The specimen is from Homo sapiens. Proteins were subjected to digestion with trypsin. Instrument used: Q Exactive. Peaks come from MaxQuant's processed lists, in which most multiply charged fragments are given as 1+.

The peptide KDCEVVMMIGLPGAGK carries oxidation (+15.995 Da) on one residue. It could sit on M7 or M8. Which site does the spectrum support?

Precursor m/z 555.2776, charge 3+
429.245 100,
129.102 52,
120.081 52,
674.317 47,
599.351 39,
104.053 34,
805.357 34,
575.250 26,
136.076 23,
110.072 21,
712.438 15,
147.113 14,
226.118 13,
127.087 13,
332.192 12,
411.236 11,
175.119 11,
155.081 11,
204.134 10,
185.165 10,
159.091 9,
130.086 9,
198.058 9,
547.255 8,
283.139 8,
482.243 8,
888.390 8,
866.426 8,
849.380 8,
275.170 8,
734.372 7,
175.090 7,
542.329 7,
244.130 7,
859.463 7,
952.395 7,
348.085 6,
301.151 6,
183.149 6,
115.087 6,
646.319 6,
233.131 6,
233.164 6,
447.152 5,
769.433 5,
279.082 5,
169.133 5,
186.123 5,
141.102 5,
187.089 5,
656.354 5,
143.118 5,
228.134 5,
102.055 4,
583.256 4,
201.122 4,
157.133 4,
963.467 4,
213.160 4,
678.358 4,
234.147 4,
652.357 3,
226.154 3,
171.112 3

The peptide is KDCEVVMM(ox)IGLPGAGK; the site is M8. The site that agrees with b7 at 805.357 and y9 at 859.463 is M8 and not M7.

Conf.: almost certain, 99%
Annotated peaks: 429.245 [y5] | 129.102 [y1-H2O] | 674.317 [b6] | 599.351 [y7] | 104.053 [immonium M] | 805.357 [b7] | 575.250 [b5] | 712.438 [y8] | 147.113 [y1] | 226.118 [b2-H2O] | 127.087 [internal-PG-CO] | 332.192 [y4] | 155.081 [internal-PG] | 204.134 [y2] | 130.086 [y1-NH3] | 547.255 [a5] | 283.139 [internal-PGAG] | 888.390 [b8-CH4SO] | 275.170 [y3] | 542.329 [y6] | 244.130 [b2] | 859.463 [y9] | 952.395 [b8] | 348.085 [internal-DCE] | 646.319 [a6] | 447.152 [internal-DCEV] | 279.082 [internal-MM(ox)] | 186.123 [y2-H2O] | 143.118 [internal-IG-CO] | 102.055 [immonium E] | 171.112 [internal-IG]